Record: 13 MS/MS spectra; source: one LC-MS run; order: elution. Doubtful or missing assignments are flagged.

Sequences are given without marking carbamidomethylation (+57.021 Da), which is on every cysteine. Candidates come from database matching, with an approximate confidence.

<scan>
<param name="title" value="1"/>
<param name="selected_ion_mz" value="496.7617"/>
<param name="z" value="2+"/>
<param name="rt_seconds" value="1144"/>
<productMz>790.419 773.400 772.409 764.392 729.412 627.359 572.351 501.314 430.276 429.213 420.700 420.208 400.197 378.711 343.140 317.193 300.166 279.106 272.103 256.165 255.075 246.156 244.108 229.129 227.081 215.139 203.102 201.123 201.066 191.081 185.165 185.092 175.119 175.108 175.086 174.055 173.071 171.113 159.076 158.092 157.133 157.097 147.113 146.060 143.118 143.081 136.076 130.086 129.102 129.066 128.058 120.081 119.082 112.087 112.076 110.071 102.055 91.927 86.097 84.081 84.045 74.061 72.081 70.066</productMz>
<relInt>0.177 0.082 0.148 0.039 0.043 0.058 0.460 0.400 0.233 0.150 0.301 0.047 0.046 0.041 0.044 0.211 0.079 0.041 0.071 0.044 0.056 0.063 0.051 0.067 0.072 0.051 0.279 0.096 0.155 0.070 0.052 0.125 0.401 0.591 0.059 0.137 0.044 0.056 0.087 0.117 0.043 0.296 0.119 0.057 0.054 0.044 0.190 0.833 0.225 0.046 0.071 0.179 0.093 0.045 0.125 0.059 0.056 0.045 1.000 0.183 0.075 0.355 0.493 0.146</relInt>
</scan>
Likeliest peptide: TTW[Dioxidation]AAIAAR (good)
Mass error: +0.2 ppm; Observed mass: 991.509 Da
Peaks accounted for: 74.061 -> a1 | 86.097 -> L/I immonium | 112.087 -> R-NH3 immonium | 143.081 -> internal AA | 158.092 -> y1-NH3 | 175.108 -> a2 | 175.119 -> y1 | 185.092 -> b2-H2O | 203.102 -> b2 | 229.129 -> y2-NH3 | 246.156 -> y2 | 256.165 -> internal AAI | 300.166 -> y3-NH3 | 317.193 -> y3 | 430.276 -> y4 | 501.314 -> y5 | 572.351 -> y6 | 773.400 -> y7-NH3 | 790.419 -> y7

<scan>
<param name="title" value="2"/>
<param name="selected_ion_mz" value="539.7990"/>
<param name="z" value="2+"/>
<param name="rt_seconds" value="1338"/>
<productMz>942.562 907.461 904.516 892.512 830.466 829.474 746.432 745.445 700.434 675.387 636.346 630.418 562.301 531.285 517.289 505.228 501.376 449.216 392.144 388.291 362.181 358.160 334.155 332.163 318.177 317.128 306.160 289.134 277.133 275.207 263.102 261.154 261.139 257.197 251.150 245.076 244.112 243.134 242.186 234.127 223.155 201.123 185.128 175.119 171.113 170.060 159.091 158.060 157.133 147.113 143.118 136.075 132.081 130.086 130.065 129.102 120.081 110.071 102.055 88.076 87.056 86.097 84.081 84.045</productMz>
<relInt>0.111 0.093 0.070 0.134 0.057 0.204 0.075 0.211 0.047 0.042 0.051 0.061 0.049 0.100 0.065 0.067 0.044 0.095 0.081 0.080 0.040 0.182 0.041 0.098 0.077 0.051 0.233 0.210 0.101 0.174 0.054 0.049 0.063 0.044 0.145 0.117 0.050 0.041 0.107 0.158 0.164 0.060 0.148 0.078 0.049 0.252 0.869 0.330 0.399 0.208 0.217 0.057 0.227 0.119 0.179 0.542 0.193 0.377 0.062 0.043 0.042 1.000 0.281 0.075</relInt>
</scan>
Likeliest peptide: AIM[Oxidation]ALLMGNK via the M+1 peak (good)
Observed mass: 1077.583 Da (M+1 peak)
Peaks accounted for: 84.081 -> K-NH3 immonium | 86.097 -> L/I immonium | 87.056 -> N immonium | 129.102 -> y1-H2O | 130.086 -> y1-NH3 | 147.113 -> y1 | 157.133 -> a2 | 185.128 -> b2 | 261.154 -> y2 | 318.177 -> y3 | 332.163 -> b3 | 449.216 -> y4 | 562.301 -> y5 | 675.387 -> y6

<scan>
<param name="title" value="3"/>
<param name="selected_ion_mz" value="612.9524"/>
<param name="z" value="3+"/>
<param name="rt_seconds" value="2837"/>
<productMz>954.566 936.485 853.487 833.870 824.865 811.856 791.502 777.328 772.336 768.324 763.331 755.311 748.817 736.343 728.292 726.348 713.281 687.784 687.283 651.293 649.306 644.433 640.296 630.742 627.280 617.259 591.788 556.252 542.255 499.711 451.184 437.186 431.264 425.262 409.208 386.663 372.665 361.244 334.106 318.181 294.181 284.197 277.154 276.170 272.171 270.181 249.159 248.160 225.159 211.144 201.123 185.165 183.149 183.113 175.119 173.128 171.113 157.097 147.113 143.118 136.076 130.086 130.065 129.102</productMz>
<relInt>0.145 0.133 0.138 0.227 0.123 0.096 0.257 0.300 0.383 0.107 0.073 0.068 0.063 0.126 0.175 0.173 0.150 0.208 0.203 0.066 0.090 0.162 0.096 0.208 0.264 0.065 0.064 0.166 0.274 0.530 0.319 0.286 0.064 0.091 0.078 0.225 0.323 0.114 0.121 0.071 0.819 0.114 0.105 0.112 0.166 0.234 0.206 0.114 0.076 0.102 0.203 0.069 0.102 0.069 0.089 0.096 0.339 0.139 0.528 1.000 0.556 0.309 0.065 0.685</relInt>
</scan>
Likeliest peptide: GILGYTEEPLVSMDFK with a calcium ion in place of two protons (+37.947 Da) (unlocalised) (good)
Observed mass: 1835.835 Da
Peaks accounted for: 129.102 -> y1-H2O | 130.086 -> y1-NH3 | 136.076 -> Y immonium | 143.118 -> a2 | 147.113 -> y1 | 171.113 -> b2 | 276.170 -> y2-H2O | 277.154 -> y2-NH3 | 284.197 -> b3 | 294.181 -> y2 | 334.106 -> internal SMD | 409.208 -> y3 | 556.252 -> y14+++ | 627.280 -> y5 | 726.348 -> y6 | 748.817 -> y12++ | 768.324 -> y13-H2O++ | 777.328 -> y13++ | 824.865 -> y14-H2O++ | 833.870 -> y14++ | 936.485 -> y8

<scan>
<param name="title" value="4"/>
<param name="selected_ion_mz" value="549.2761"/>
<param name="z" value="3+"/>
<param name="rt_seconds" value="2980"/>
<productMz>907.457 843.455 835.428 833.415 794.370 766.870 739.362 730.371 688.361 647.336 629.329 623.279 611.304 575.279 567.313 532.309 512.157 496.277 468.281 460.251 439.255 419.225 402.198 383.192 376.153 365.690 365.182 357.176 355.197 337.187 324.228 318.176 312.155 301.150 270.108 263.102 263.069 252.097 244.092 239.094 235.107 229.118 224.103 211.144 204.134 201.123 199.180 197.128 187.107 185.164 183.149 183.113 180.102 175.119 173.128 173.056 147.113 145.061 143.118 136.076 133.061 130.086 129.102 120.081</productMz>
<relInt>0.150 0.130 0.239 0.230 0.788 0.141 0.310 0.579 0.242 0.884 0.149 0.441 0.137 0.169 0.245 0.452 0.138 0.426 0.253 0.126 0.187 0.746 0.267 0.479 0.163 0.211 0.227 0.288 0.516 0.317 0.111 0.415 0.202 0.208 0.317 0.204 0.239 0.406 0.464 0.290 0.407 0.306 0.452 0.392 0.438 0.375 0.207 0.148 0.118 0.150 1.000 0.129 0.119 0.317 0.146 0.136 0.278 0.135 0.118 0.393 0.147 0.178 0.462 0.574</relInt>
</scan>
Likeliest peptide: unidentified
Observed mass: 1644.806 Da

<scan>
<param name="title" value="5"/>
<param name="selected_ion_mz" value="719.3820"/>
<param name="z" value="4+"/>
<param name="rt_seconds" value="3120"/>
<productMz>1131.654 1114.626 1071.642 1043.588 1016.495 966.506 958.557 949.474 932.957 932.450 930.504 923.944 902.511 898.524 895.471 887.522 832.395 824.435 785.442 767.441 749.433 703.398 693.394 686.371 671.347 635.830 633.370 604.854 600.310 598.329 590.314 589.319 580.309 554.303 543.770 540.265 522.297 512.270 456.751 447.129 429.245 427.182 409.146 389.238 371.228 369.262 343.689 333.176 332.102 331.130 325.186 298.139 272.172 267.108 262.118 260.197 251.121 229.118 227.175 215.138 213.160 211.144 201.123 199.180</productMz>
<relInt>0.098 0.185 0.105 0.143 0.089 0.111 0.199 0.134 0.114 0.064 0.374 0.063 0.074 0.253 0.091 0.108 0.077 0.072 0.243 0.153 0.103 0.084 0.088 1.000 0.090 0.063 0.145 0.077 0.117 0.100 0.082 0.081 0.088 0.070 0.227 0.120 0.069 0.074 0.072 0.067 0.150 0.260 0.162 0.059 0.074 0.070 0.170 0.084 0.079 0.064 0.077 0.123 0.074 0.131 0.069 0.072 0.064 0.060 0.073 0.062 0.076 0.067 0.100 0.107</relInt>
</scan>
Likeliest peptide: VIRPEATYLAW[Trp->Kynurenin]LDCNGLLVPAEELK (fair)
Observed mass: 2873.499 Da
Peaks accounted for: 199.180 -> internal LL-CO | 201.123 -> internal LD-CO | 213.160 -> b2 | 227.175 -> internal LL | 229.118 -> internal LD | 260.197 -> y2 | 262.118 -> internal AW[Trp->Kynurenin] | 298.139 -> internal PEA | 325.186 -> b6-NH3++ | 332.102 -> internal CNG | 343.689 -> y6++ | 369.262 -> b3 | 371.228 -> y3-H2O | 389.238 -> y3 | 427.182 -> internal PAEE | 447.129 -> internal DCNG | 456.751 -> b8-H2O++ | 522.297 -> b9++ | 540.265 -> internal PAEEL | 589.319 -> y5 | 686.371 -> y6 | 749.433 -> b7-H2O | 767.441 -> b7 | 785.442 -> y7 | 898.524 -> y8 | 902.511 -> a8 | 923.944 -> b16-NH3++ | 930.504 -> b8 | 932.450 -> b16++ | 932.957 -> b16++ isotope | 1043.588 -> b9 | 1114.626 -> b10

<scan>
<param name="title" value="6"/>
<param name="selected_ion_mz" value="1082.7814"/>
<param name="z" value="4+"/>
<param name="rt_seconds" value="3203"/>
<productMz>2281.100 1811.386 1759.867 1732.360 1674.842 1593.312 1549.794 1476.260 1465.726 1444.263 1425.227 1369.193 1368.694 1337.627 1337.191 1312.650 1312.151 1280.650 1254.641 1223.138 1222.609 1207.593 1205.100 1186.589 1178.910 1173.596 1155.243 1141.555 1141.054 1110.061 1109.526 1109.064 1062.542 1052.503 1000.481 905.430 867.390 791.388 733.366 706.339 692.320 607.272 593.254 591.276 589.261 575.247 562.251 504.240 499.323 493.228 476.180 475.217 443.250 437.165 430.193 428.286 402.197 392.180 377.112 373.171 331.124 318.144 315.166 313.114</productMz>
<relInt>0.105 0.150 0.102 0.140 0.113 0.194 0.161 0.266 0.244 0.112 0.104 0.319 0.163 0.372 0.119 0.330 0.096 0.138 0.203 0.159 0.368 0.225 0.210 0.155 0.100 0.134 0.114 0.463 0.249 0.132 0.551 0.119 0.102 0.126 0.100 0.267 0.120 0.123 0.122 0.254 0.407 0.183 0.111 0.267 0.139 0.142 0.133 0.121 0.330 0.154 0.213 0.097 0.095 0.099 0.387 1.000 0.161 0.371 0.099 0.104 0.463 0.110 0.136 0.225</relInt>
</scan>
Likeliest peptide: YIDTNVSADYSFTLLDVKPM[Oxidation]TIDEIKDLGFNVTSNNEK via the M+2 peak (good)
Observed mass: 4327.096 Da (M+2 peak)
Peaks accounted for: 313.114 -> internal DTN-H2O | 315.166 -> internal TNV | 331.124 -> internal DTN | 373.171 -> y3-NH3 | 392.180 -> b3 | 402.197 -> internal TNVS | 430.193 -> internal DTNV | 437.165 -> internal SADY | 443.250 -> internal TLLD | 475.217 -> b4-H2O | 493.228 -> b4 | 504.240 -> y4 | 589.261 -> b5-H2O | 591.276 -> y5 | 607.272 -> b5 | 692.320 -> y6 | 706.339 -> b6 | 733.366 -> y13++ | 791.388 -> y7 | 905.430 -> y8 | 1052.503 -> y9 | 1109.526 -> y10 | 1141.054 -> y20++ | 1141.555 -> y20++ isotope | 1205.100 -> y21++ | 1207.593 -> y32+++ | 1222.609 -> y11 | 1254.641 -> y22++ | 1312.151 -> y23++ | 1312.650 -> y23++ isotope | 1337.627 -> y12 | 1368.694 -> y24++ | 1369.193 -> y24++ isotope | 1425.227 -> y25++ | 1465.726 -> y13 | 2281.100 -> y20

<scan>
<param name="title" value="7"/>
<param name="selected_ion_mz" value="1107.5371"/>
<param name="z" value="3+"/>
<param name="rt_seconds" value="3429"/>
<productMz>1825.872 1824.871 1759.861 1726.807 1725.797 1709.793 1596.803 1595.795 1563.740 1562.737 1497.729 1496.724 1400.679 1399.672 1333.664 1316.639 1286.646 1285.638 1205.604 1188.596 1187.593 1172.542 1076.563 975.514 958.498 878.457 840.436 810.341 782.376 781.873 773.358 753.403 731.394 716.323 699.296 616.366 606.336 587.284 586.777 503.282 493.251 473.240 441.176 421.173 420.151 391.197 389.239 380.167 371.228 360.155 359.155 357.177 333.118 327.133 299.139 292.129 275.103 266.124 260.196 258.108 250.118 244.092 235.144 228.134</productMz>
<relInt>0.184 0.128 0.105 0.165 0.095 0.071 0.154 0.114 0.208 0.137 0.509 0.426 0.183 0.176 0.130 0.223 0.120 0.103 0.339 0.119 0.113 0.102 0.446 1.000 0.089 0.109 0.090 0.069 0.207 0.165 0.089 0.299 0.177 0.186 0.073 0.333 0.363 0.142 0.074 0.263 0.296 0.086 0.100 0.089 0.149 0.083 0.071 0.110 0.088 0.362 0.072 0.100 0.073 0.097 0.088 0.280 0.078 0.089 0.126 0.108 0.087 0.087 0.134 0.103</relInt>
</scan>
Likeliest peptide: GHANLLFSNW[Dioxidation]LNYYVYQETPFDLNELK (good)
Mass error: +2.1 ppm; Observed mass: 3319.589 Da
Peaks accounted for: 228.134 -> internal NL | 244.092 -> internal NE | 258.108 -> internal QE | 260.196 -> y2 | 266.124 -> b3 | 292.129 -> internal YQ | 299.139 -> internal YY-CO | 327.133 -> internal YY | 333.118 -> internal NW[Dioxidation] | 357.177 -> internal LNE | 359.155 -> internal QET | 360.155 -> internal PFD | 371.228 -> y3-H2O | 380.167 -> b4 | 389.239 -> y3 | 391.197 -> internal LNY | 420.151 -> internal SNW[Dioxidation] | 421.173 -> internal YQE | 441.176 -> internal NYY | 473.240 -> internal PFDL | 493.251 -> b5 | 503.282 -> y4 | 586.777 -> b10++ | 587.284 -> internal PFDLN | 606.336 -> b6 | 616.366 -> y5 | 716.323 -> internal PFDLNE | 731.394 -> y6 | 753.403 -> b7 | 773.358 -> b13-NH3++ | 781.873 -> b13++ | 782.376 -> b13++ isotope | 840.436 -> b8 | 878.457 -> y7 | 975.514 -> y8 | 1076.563 -> y9 | 1172.542 -> b10 | 1187.593 -> y10-H2O | 1188.596 -> y10-H2O isotope | 1205.604 -> y10 | 1285.638 -> b11 | 1286.646 -> b11 isotope | 1316.639 -> y11-NH3 | 1333.664 -> y11 | 1399.672 -> b12 | 1400.679 -> b12 isotope | 1496.724 -> y12 | 1497.729 -> y12 isotope | 1562.737 -> b13 | 1563.740 -> b13 isotope | 1595.795 -> y13 | 1596.803 -> y13 isotope | 1725.797 -> b14 | 1726.807 -> b14 isotope | 1824.871 -> b15 | 1825.872 -> b15 isotope

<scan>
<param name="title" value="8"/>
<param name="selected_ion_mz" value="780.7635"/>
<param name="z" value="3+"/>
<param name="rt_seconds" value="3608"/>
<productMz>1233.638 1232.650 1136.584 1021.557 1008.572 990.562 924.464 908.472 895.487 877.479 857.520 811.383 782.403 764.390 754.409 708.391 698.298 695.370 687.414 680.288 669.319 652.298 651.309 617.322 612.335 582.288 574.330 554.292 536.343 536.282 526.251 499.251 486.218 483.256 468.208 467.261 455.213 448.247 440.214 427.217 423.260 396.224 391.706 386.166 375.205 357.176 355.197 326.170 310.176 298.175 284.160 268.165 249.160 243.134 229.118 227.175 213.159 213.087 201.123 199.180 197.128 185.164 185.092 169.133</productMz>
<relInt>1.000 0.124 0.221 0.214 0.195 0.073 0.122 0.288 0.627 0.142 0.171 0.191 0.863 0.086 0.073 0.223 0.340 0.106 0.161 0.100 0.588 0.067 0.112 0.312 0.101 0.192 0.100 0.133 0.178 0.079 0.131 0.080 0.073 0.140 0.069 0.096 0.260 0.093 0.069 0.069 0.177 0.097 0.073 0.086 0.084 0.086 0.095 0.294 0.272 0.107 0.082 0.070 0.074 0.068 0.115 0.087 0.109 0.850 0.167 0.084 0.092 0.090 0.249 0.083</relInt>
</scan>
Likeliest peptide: SPVAGAADILLVPDIEAGN[Deamidated]ILYK (firm)
Mass error: +2.7 ppm; Observed mass: 2339.269 Da
Peaks accounted for: 169.133 -> internal PV-CO | 185.092 -> b2 | 185.164 -> internal LV-CO | 197.128 -> internal PV | 199.180 -> internal IL-CO | 201.123 -> internal DI-CO | 213.087 -> internal PD | 213.159 -> internal LV | 227.175 -> internal IL | 229.118 -> internal DI | 243.134 -> internal IE | 268.165 -> internal PVA | 284.160 -> b3 | 310.176 -> y2 | 326.170 -> internal PDI | 355.197 -> b4 | 357.176 -> internal AGN[Deamidated]I | 396.224 -> internal PVAGA | 423.260 -> y3 | 455.213 -> internal PDIE | 467.261 -> internal PVAGAA | 483.256 -> b6 | 526.251 -> internal PDIEA | 536.282 -> b7-H2O | 536.343 -> y4 | 554.292 -> b7 | 617.322 -> y11++ | 651.309 -> b8-H2O | 669.319 -> b8 | 708.391 -> y6 | 754.409 -> a9 | 764.390 -> b9-H2O | 782.403 -> b9 | 877.479 -> b10-H2O | 895.487 -> b10 | 908.472 -> y8 | 990.562 -> b11-H2O | 1008.572 -> b11 | 1021.557 -> y9 | 1136.584 -> y10 | 1233.638 -> y11

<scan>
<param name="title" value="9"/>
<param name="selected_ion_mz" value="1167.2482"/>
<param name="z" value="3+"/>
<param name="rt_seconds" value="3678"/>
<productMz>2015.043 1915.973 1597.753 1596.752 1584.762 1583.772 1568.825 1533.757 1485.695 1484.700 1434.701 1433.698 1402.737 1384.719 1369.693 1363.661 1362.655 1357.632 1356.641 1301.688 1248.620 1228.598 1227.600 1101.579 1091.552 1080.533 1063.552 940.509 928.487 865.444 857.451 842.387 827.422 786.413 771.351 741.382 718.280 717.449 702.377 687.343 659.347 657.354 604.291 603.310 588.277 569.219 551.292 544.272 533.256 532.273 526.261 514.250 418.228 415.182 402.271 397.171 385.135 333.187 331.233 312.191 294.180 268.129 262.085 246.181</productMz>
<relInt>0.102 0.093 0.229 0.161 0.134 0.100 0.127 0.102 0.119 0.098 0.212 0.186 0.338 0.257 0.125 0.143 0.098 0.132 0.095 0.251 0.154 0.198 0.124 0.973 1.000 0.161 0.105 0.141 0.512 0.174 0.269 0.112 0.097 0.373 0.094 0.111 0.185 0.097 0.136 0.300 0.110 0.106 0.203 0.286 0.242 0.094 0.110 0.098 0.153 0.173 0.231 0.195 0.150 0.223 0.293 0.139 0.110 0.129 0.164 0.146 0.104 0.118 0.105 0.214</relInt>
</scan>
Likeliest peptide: SLSANALTSLLIDTCNNLYANM[Oxidation]PGDDTTIAAIK via the M+2 peak (good)
Observed mass: 3498.723 Da (M+2 peak)
Peaks accounted for: 331.233 -> y3 | 385.135 -> internal PGDD | 402.271 -> y4 | 526.261 -> b6-H2O | 544.272 -> b6 | 551.292 -> y11++ | 657.354 -> b7 | 717.449 -> y7 | 741.382 -> b8-NH3 | 827.422 -> b9-H2O | 940.509 -> b10-H2O | 1101.579 -> y11 | 1248.620 -> y12 | 1362.655 -> y13 | 1363.661 -> y13 isotope | 1369.693 -> y14-CH4SO | 1433.698 -> y14 | 1434.701 -> y14 isotope | 1596.752 -> y15 | 1597.753 -> y15 isotope

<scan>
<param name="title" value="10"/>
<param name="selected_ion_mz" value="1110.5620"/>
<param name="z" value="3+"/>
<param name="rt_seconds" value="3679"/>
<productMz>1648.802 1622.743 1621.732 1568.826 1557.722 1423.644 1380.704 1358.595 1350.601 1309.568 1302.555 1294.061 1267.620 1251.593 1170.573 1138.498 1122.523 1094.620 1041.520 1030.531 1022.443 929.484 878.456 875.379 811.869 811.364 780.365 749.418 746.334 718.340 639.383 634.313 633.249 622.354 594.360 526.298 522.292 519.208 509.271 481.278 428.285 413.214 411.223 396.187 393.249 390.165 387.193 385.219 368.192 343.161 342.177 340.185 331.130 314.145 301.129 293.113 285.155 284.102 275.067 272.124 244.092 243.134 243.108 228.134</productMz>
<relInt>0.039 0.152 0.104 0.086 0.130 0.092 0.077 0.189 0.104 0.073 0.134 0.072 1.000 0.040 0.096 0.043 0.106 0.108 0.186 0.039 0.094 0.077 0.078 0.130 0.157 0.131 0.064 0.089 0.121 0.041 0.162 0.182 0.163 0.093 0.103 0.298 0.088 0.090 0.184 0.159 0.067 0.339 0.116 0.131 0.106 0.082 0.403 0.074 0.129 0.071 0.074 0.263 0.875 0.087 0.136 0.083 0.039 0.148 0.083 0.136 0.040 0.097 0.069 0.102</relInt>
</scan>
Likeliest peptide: AGANVIILDNLSSSYEWNIPEYENIEFVK via the M+2 peak (good)
Observed mass: 3328.664 Da (M+2 peak)
Peaks accounted for: 243.108 -> internal GAN | 285.155 -> internal ANV | 314.145 -> b4 | 340.185 -> internal IPE | 342.177 -> internal GANV | 343.161 -> internal LDN | 385.219 -> a5 | 390.165 -> internal PEY | 393.249 -> y3 | 396.187 -> b5-NH3 | 413.214 -> b5 | 509.271 -> b6-NH3 | 519.208 -> internal PEYE | 522.292 -> y4 | 526.298 -> b6 | 622.354 -> b7-NH3 | 633.249 -> internal PEYEN | 634.313 -> y10++ | 639.383 -> b7 | 746.334 -> internal PEYENI | 749.418 -> y6 | 878.456 -> y7 | 1041.520 -> y8 | 1094.620 -> b11 | 1170.573 -> y9 | 1267.620 -> y10 | 1380.704 -> y11

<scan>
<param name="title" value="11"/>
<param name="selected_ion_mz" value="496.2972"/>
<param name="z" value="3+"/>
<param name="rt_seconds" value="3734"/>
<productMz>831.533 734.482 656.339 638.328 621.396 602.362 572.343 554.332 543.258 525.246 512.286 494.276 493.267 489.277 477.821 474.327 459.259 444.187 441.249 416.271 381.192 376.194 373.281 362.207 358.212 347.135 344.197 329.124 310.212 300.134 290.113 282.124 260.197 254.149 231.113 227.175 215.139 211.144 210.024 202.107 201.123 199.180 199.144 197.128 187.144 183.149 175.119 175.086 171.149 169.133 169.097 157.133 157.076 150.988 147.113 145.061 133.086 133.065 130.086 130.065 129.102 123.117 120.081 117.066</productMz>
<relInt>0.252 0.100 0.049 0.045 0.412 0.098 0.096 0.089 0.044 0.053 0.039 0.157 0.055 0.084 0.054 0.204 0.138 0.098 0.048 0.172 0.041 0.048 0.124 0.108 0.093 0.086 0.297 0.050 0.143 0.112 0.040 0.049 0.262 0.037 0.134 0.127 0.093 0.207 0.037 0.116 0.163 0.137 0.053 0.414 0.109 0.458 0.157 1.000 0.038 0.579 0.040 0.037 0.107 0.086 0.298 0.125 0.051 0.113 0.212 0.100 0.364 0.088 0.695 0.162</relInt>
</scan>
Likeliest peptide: GSW[Oxidation]PVLPIFTLLK (fair)
Observed mass: 1485.870 Da
Peaks accounted for: 117.066 -> a2 | 120.081 -> F immonium | 129.102 -> y1-H2O | 130.086 -> y1-NH3 | 145.061 -> b2 | 147.113 -> y1 | 187.144 -> y3++ | 260.197 -> y2 | 310.212 -> internal PVL | 329.124 -> b3-H2O | 344.197 -> internal IFT-H2O | 347.135 -> b3 | 358.212 -> internal PIF | 362.207 -> internal IFT | 373.281 -> y3 | 416.271 -> y7++ | 444.187 -> b4 | 459.259 -> internal PIFT | 474.327 -> y4 | 512.286 -> internal W[Oxidation]PVL | 525.246 -> b5-H2O | 543.258 -> b5 | 572.343 -> internal PIFTL | 621.396 -> y5 | 638.328 -> b6-H2O | 656.339 -> b6 | 734.482 -> y6 | 831.533 -> y7

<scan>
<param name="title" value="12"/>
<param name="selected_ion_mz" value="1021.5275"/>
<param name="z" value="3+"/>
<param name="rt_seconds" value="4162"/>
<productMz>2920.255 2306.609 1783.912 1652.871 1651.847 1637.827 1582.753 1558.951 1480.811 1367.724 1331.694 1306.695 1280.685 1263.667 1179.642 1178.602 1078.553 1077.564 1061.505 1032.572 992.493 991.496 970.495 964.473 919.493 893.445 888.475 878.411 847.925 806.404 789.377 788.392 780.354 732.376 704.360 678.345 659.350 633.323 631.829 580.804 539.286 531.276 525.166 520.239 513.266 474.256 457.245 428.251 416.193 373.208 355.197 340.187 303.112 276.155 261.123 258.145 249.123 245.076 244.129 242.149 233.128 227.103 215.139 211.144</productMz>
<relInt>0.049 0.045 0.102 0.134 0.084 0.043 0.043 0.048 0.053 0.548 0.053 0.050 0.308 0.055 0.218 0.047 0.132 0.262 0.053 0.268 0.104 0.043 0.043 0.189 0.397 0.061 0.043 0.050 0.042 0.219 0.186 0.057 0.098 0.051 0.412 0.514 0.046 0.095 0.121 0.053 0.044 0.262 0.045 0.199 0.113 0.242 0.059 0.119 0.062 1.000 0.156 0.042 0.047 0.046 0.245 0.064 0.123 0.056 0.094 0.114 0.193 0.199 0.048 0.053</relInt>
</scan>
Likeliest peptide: ALKDEFPYLTTMGNLSTFLLQFGTPEK via the M+1 peak (good); alternatively ALKDEFPYLTTMGN[Deamidated]LSTFLLQFGTPEK (speculative)
Observed mass: 3061.561 Da (M+1 peak)
Peaks accounted for under the best match: 215.139 -> internal LT | 227.103 -> internal PE | 233.128 -> internal PY-CO | 242.149 -> internal LQ | 244.129 -> internal KD | 245.076 -> internal DE | 249.123 -> internal TF | 258.145 -> y2-H2O | 261.123 -> internal PY | 276.155 -> y2 | 303.112 -> internal MGN | 355.197 -> y3-H2O | 373.208 -> y3 | 416.193 -> internal MGNL | 428.251 -> b4 | 474.256 -> y4 | 513.266 -> y5-H2O | 520.239 -> internal KDEF | 531.276 -> y5 | 539.286 -> b9++ | 580.804 -> b10-H2O++ | 678.345 -> y6 | 704.360 -> b6 | 788.392 -> y7-H2O | 789.377 -> y7-NH3 | 806.404 -> y7 | 847.925 -> b15++ | 919.493 -> y8 | 964.473 -> b8 | 1032.572 -> y9 | 1077.564 -> b9 | 1178.602 -> b10 | 1179.642 -> y10 | 1263.667 -> y11-NH3 | 1280.685 -> y11 | 1367.724 -> y12 | 1480.811 -> y13 | 1651.847 -> y15

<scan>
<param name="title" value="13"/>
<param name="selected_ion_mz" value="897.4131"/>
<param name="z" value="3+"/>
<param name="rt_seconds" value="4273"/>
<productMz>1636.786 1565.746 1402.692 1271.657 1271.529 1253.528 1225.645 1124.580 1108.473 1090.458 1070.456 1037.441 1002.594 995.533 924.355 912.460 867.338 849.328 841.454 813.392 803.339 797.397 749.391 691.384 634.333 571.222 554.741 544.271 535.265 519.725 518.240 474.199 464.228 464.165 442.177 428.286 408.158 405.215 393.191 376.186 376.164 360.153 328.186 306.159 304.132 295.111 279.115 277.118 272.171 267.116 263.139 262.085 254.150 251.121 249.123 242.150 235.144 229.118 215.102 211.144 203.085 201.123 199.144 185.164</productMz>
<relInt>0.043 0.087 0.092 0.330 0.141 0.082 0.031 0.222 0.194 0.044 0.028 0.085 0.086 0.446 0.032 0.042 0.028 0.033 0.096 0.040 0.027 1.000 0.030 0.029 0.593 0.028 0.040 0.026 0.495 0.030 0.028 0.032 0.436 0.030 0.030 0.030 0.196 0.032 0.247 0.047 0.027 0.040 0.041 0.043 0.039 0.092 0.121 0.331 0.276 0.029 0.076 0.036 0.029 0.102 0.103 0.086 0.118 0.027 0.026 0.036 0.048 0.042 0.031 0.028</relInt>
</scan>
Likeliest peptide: AMTCTSSQGLAYM[Oxidation]FEVVYVAASMR via the M+1 peak (firm)
Observed mass: 2689.217 Da (M+1 peak)
Peaks accounted for: 199.144 -> internal VV | 201.123 -> internal EV-CO | 203.085 -> b2 | 229.118 -> internal EV | 235.144 -> internal VY-CO | 242.150 -> internal GLA | 249.123 -> internal FE-CO | 262.085 -> internal TC | 263.139 -> internal VY | 267.116 -> internal M[Oxidation]F-CO | 277.118 -> internal FE | 295.111 -> internal M[Oxidation]F | 304.132 -> b3 | 306.159 -> y2 | 328.186 -> internal EVV | 360.153 -> internal SSQG | 376.164 -> y3-NH3 | 376.186 -> internal FEV | 393.191 -> y3 | 405.215 -> internal GLAY | 464.165 -> b4 | 464.228 -> y4 | 518.240 -> y5-NH3 | 535.265 -> y5 | 634.333 -> y6 | 797.397 -> y7 | 849.328 -> b8-H2O | 867.338 -> b8 | 924.355 -> b9 | 995.533 -> y9 | 1037.441 -> b10 | 1090.458 -> b11-H2O | 1108.473 -> b11 | 1124.580 -> y10 | 1253.528 -> b12-H2O | 1271.529 -> b12

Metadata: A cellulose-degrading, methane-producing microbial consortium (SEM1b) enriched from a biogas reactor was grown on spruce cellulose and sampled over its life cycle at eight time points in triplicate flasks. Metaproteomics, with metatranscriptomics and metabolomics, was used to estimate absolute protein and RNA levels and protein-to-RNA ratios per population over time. The sample: organism: SEM1b microbial consortium (Ruminiclostridium thermocellum, Coprothermobacter proteolyticus, Methanothermobacter thermautotrophicus and others); material: cells from culture; medium: spruce cellulose medium; time: 13 h. Proteins were proteolysed with trypsin. Data were collected with HCD fragmentation on Q Exactive.